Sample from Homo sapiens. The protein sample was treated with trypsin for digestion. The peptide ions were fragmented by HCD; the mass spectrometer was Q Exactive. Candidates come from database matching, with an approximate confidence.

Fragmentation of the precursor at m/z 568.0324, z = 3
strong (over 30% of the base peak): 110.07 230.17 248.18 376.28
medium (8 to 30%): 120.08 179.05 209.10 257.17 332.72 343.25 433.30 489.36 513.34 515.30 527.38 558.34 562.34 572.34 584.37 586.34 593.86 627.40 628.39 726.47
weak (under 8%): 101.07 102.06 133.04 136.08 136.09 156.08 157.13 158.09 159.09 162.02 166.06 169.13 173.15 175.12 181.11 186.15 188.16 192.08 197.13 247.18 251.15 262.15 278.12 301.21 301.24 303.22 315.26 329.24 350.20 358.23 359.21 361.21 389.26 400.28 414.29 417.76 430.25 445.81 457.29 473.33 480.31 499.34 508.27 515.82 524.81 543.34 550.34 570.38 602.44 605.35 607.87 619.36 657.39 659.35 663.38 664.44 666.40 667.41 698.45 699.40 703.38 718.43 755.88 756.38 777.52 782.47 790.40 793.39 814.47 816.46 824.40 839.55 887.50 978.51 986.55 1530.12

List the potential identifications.
1) [TMT6plex]-ALLHLLLHEGK[TMT6plex] 99%

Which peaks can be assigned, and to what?
ion	m/z
y1	376.28
y2	433.30
y3	562.34
y4	699.40
y4^2	350.20
b1	301.21
b2	414.29
b3	527.38
b4	664.44
b4^2	332.72
b5	777.52
b5^2	389.26
b6^2	445.81
immonium E	102.06
immonium H	110.07
tag ion	230.17

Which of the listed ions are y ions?
y1, y2, y3 and y4.

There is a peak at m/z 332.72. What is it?
m/z 332.72, ion b4^2, the first 4 residues (ALLH), charge 2+.